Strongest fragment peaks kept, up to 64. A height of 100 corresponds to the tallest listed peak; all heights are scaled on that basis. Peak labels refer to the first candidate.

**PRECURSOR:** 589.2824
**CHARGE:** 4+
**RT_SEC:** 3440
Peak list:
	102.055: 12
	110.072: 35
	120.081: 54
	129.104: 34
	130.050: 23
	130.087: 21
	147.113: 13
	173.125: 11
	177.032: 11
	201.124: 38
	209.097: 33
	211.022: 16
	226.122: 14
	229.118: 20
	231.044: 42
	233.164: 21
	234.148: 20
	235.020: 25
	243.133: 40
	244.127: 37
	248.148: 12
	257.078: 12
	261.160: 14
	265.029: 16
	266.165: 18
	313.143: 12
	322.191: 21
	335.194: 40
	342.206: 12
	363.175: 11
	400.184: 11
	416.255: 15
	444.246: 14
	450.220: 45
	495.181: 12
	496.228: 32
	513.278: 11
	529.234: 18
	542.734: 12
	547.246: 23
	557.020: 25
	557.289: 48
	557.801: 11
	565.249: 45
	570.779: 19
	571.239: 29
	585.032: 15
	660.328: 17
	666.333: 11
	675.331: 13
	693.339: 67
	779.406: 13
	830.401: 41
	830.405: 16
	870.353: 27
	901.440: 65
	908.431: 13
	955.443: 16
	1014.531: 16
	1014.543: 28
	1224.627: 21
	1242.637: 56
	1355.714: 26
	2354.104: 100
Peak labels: 147.11 -> y1 +K, 234.15 -> y2 +S, 335.19 -> y3 +T, 450.22 -> y4 +D, 565.25 -> y5 +D, 693.34 -> y6 +K, 830.40 -> y7 +H, 901.44 -> y8 +A, 1014.53 -> y9 +I, 1242.64 -> y11 +EV, 1355.71 -> y12 +I, 675.33 -> y15^3+ +LC[Glutathione]F, 244.13 -> b2 +KD, 444.25 -> b4 +SL, 129.10 -> y1-H2O, 130.09 -> y1-NH3, 547.25 -> y5-H2O, 1224.63 -> y11-H2O, 226.12 -> b2-H2O, 585.03 -> precursor-NH3^4+, 2354.10 -> precursor, 201.12 -> internal SL, 229.12 -> internal EV, 233.16 -> internal FI-CO, 243.13 -> internal IE, 261.16 -> internal FI, 322.19 -> internal IAH, 342.21 -> internal IEV, 102.06 -> imm(E), 110.07 -> imm(H), 120.08 -> imm(F)
Ranking: {"KDSLC[Glutathione]FIEVIAHKDDTSK": 0.75, "something unlisted": 0.25}
Measured neutral mass: 2353.100 Da

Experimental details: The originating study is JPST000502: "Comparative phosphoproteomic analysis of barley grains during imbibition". The proteins were cleaved with trypsin. Instrument | TripleTOF 5600.